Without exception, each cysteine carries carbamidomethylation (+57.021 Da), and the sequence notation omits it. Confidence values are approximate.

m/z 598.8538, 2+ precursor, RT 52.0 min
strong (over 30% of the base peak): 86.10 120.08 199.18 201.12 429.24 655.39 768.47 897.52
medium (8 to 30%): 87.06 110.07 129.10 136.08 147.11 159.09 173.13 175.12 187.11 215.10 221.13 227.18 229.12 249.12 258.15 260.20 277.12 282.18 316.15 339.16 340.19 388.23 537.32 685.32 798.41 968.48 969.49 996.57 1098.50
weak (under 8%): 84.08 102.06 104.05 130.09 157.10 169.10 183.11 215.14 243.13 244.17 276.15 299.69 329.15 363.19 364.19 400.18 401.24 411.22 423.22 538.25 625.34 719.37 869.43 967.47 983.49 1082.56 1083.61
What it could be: {"LSVEIGPLGGVR": "very high, 99%"}
Monoisotopic mass: 1195.6925 Da; Error: +0.5 ppm; Backbone bonds with an ion: 8 of 11; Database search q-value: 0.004; Taxon: Psylliodes chrysocephalus; Cleavage: one end was not made by the enzyme; Residues the ladder does not order: P7-L8, G9-V11
Fragment assignments: 175.12 [y1], 388.23 [y4], 299.69 [y6^2+], 655.39 [y7], 768.47 [y8], 897.52 [y9], 1083.61 [y11], 201.12 [b2], 429.24 [b4], 183.11 [b2-18], 282.18 [b3-18], 411.22 [b4-18], 173.13 [a2], 401.24 [a4], 129.10 [internal GV-28], 157.10 [internal GV], 169.10 [internal SV-18], 187.11 [internal SV], 215.14 [internal EI-28], 229.12 [internal VE], 243.13 [internal EI], 316.15 [internal SVE], 86.10 [Imm-L/I], 102.06 [Imm-E]

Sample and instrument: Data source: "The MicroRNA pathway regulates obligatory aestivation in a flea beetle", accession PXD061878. The origin of the sample is Psylliodes chrysocephalus. Sample details: material: whole body, adult females (pool of 4). Enzyme: trypsin. MS2 spectra: HCD, acquired on Q Exactive.